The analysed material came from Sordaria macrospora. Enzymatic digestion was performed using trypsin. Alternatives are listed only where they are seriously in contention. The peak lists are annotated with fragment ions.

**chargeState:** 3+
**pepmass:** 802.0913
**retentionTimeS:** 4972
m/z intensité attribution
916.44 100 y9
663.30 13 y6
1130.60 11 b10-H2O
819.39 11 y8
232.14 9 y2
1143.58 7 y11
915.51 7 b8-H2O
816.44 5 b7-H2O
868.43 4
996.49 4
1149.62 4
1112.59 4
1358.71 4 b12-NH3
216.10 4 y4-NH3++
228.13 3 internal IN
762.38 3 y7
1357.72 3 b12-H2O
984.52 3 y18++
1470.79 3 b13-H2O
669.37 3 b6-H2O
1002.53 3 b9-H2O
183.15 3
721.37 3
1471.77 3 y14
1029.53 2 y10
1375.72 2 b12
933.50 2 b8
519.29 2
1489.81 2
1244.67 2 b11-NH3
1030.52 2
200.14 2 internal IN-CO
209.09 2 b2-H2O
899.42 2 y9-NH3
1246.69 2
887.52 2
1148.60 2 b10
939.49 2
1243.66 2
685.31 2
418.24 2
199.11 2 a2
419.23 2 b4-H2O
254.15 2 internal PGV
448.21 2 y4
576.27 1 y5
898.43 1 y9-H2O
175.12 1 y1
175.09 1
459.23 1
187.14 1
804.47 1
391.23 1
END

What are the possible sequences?
EPPIIHFVSQINLPGVSQTDGR 99%